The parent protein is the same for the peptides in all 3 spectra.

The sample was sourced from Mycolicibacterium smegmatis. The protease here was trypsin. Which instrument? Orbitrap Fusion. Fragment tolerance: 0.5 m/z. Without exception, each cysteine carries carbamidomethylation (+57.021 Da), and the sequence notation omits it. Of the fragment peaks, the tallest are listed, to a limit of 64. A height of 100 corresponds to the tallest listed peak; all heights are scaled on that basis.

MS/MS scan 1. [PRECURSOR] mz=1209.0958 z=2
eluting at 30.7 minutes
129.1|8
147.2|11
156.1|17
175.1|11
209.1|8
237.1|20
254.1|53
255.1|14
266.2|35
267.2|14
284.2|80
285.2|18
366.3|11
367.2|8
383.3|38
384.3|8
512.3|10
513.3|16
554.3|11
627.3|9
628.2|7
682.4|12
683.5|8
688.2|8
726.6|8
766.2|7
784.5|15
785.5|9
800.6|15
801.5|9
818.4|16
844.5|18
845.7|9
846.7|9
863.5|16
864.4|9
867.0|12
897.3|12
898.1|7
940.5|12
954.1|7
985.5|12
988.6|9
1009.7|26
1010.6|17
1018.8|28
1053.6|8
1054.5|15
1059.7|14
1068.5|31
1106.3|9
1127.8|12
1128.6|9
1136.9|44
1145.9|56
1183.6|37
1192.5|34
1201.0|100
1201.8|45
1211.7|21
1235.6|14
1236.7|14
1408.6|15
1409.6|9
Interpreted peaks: y1+ 147.2; b2-NH3+ 237.1; b2+ 254.1; y2-H2O+ 266.2; y2+ 284.2; y3-NH3+ 366.3; y3+ 383.3; y3+ M+1 384.3; y4+ 512.3; y6+ 682.4; y13++ 726.6; b10+ 1053.6; parent-NH3++ 1201.0; y11+ 1235.6; b13+ 1408.6; b13+ M+1 1409.6
Likeliest peptide: RPHIGGNAYSEPEPETGIEVHK [secure]

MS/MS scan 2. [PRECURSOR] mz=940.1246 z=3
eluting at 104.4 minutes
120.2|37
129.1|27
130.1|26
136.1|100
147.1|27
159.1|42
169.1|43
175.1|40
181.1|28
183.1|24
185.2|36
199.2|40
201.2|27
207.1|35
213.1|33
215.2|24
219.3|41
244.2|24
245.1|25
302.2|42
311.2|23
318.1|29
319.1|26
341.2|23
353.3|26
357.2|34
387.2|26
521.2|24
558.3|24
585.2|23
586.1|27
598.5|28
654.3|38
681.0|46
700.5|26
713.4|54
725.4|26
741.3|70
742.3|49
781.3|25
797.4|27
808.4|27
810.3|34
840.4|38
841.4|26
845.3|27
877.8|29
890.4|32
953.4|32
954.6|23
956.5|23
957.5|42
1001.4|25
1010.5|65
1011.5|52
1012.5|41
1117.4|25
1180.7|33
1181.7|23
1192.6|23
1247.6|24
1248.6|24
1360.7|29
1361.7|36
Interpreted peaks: imm. F 120.2; imm. Y 136.1; y1+ 175.1; y2-NH3+ 215.2; a2+ 219.3; b3+ 318.1; a5+ 558.3; b5+ 586.1; y5+ 654.3; y13++ 713.4; y6+ 741.3; y7+ 840.4; y7+ M+1 841.4; y8+ 953.4; b9+ 956.5; y9+ 1010.5; y9+ M+1 1011.5; y20++ 1117.4; y11+ 1180.7; y11+ M+1 1181.7; b11+ 1247.6; b11+ M+1 1248.6
Likeliest peptide: VFAMHNGQAYQFPM[Oxidation]GLGLVSQFFGR [secure]

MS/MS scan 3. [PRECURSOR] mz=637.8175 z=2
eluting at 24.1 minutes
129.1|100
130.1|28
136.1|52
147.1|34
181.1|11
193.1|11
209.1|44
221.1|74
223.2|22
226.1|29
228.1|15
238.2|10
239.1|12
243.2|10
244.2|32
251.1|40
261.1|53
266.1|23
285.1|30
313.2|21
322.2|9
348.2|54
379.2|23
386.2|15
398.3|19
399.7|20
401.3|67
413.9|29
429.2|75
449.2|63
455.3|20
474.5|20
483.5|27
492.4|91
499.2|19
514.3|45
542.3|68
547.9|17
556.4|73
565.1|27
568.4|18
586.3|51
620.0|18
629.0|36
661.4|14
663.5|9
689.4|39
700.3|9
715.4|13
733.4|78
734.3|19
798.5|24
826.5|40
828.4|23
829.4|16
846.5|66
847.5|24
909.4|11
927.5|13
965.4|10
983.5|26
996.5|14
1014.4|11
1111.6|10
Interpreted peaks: y1-H2O+ 129.1; y1+ 147.1; a2+ 193.1; b2+ 221.1; y2-H2O+ 243.2; y2-NH3+ 244.2; y2+ 261.1; y3+ 348.2; b7++ 413.9; b4+ 429.2; y4+ 449.2; y8++ 492.4; b5+ 542.3; y10++ 556.4; y5-H2O+ 568.4; y5+ 586.3; parent-H2O++ 629.0; a6+ 661.4; b6+ 689.4; y6-H2O+ 715.4; y6+ 733.4; y6+ M+1 734.3; b7+ 826.5; y7+ 846.5; y7+ M+1 847.5; b8-H2O+ 909.4; b8+ 927.5; y8+ 983.5; b9-H2O+ 996.5; b9+ 1014.4; y10+ 1111.6
Likeliest peptide: YGAHLFHTSNK [secure]

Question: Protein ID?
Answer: UDP-galactopyranose mutase (glf, I7GAR6).

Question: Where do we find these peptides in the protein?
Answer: RPHIGGNAYSEPEPETGIEVHK (49-70), YGAHLFHTSNK (71-81), VFAMHNGQAYQFPMGLGLVSQFFGR (100-124).

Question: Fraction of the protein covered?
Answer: 58 of its 412 residues (14%).